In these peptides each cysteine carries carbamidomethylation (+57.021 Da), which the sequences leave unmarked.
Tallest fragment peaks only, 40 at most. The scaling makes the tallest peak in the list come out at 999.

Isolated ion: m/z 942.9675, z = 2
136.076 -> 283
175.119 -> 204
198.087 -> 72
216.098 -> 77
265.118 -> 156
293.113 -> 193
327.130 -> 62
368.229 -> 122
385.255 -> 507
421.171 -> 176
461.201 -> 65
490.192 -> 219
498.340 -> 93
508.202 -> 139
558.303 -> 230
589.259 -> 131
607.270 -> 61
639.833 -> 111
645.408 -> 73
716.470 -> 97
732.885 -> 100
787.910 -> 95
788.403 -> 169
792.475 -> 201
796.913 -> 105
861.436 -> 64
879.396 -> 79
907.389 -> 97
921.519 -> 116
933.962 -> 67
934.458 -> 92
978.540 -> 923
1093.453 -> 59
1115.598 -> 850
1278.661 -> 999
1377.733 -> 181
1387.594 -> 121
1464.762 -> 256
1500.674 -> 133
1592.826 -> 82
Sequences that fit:
- YEQSVYHGEFFIPLR - very high
Calculated mass: 1883.9206 Da | Mass error: -0.1 ppm | Cleavages seen: 13 of 14 | Neutral mass: 1883.920 Da | Stretches of unproven order: P13-L14
Annotation:
136.08: imm(Y)
175.12: y1
198.09: internal-QS-H2O
216.10: internal-QS
265.12: a2
293.11: b2
368.23: y3-NH3
385.26: y3
421.17: b3
490.19: b4-H2O
498.34: y4
508.20: b4
558.30: y9^2+
589.26: b5-H2O
607.27: b5
639.83: y10^2+
645.41: y5
732.89: y12^2+
787.91: y13-H2O^2+
788.40: y13-NH3^2+
792.48: y6
796.91: y13^2+
861.44: y14^2+
879.40: a7
907.39: b7
921.52: y7
933.96: parent-H2O^2+
934.46: parent-NH3^2+
978.54: y8
1093.45: b9
1115.60: y9
1278.66: y10
1377.73: y11
1387.59: b11
1464.76: y12
1500.67: b12
1592.83: y13

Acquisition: The sample: organism: Metallosphaera javensis; material: whole cells; treatment: none (host monoculture). For digestion, trypsin was used. Tandem mass spectra were obtained on Orbitrap Exploris 480 by means of HCD fragmentation.